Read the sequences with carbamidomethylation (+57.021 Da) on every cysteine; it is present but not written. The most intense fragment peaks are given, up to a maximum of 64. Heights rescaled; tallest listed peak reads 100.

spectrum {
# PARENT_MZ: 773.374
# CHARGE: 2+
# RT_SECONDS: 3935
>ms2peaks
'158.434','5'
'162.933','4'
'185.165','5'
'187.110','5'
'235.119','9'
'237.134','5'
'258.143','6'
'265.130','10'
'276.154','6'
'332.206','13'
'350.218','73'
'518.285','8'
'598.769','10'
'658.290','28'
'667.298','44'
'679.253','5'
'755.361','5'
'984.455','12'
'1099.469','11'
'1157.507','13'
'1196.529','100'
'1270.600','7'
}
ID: IVHPDTSYDELEK
Confidence: 99%
Not ruled out: -
PTMs: none | Formula: C68H104N16O25 | Calculated mass: 1544.7359 Da
Peaks accounted for:
  185.165 a2
  235.119 internal-HP
  237.134 internal-VH
  258.143 y2-H2O
  276.154 y2
  332.206 b3-H2O
  350.218 b3
  518.285 y4
  598.769 y10²⁺
  658.290 y11-H2O²⁺
  667.298 y11²⁺
  679.253 internal-PDTSYD
  984.455 y8
  1099.469 y9
  1157.507 b10
  1196.529 y10
  1270.600 b11

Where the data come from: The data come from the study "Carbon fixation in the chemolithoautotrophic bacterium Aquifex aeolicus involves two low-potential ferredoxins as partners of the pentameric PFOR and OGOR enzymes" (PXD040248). Species: Aquifex aeolicus. Sample details: strain: VF5; material: cells; medium: SME mineral medium with H2/CO2 and thiosulfate; time: late exponential phase; extract: soluble fraction. The peptides come from proteins digested with trypsin. Instrument = Q Exactive; fragmentation = HCD.